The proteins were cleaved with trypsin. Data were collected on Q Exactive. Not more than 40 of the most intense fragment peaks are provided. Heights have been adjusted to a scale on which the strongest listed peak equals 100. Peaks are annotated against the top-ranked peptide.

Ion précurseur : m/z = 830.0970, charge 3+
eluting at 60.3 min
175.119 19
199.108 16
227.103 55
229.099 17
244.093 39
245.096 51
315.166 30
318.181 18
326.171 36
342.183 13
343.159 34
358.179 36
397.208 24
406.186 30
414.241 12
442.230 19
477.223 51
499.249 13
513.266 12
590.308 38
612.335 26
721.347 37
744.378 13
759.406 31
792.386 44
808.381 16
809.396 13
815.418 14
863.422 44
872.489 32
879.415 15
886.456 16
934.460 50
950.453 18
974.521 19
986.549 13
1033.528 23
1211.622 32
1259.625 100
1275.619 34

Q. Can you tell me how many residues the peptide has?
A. 24 residues.

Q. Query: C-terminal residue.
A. R (arginine).

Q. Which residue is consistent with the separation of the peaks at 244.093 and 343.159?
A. Measured gap 99.066 versus residue mass 99.068: a match to valine (V).

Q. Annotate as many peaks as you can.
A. y1 = 175.119; y3 = 406.186; y4 = 477.223; y5 = 590.308; y6 = 721.347; y7 = 792.386; y8 = 863.422; y9 = 934.460; y10 = 1033.528; y12 = 1259.625; b3 = 244.093; b4 = 343.159; b5 = 442.230; b6 = 499.249; b7 = 612.335; b8 = 759.406; b9 = 872.489; a4 = 315.166; int. PE-CO = 199.108; int. PE = 227.103; int. PM(ox) = 245.096; int. GIF = 318.181; int. PEV = 326.171; int. LPM(ox) = 358.179; int. PEVA = 397.208

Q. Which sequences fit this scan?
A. AGDVVGIFLPM(ox)IPEVAAAMLAC(cam)AR
Certainty: 0.99

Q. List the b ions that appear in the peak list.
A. b3, b4, b5, b6, b7, b8 and b9.